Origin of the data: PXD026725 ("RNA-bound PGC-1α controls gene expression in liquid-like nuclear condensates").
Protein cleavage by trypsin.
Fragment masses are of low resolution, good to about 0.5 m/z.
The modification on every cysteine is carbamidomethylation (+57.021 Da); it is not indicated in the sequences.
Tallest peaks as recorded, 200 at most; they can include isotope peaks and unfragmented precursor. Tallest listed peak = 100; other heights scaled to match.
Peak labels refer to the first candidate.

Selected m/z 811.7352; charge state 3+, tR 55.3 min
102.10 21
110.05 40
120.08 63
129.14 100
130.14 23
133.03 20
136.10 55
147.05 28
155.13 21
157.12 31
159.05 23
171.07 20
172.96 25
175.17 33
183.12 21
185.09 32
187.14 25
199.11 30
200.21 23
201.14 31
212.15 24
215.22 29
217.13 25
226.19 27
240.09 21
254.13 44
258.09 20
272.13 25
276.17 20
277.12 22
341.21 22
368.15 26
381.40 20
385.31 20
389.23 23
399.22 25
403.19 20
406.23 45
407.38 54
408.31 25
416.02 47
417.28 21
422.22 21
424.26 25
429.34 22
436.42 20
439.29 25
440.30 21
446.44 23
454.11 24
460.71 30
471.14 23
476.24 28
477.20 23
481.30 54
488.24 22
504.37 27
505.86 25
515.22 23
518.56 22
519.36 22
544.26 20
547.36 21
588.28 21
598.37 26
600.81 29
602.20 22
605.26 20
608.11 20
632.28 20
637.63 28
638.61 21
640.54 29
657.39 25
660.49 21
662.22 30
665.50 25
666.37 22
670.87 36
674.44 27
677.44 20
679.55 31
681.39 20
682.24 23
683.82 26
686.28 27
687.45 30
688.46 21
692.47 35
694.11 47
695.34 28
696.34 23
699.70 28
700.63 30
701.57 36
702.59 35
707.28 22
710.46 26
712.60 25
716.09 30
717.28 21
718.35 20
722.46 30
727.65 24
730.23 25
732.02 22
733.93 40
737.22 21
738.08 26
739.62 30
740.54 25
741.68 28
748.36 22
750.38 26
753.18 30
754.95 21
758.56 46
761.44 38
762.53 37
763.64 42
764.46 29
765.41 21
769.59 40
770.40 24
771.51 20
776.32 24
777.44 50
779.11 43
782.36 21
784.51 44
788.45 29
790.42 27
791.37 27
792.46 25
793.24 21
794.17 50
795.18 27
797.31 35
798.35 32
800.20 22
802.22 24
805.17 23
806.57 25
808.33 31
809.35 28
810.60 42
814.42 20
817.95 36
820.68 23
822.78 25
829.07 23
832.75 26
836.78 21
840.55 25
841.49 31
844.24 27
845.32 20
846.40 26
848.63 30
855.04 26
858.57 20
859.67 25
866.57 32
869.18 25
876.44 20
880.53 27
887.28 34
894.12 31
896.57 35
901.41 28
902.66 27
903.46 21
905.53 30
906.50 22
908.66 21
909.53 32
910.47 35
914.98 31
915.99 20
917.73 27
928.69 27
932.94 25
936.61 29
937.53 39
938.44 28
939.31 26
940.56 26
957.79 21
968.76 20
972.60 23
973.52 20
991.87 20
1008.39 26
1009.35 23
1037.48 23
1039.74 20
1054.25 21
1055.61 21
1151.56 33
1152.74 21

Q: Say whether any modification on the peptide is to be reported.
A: No modifications to list.

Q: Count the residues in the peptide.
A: Residue count: 23.

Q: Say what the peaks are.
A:
147.05 y1 +K
276.17 y2 +E
389.23 y3 +I
476.24 y4 +S
694.11 y6 +FA
784.51 y15^2
136.10 b2^2 +NR
368.15 b3 +P
481.30 b4 +L
692.47 b6 +PN
937.53 b9 +SSA
1151.56 b11 +VD
733.93 b14^2 +LDS
777.44 b15^2 +S
120.08 imm F
938.44 b9 13C
1152.74 b11 13C

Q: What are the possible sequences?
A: NRPLPNSSAVDLDSSGEFASIEK
Probability: 0.99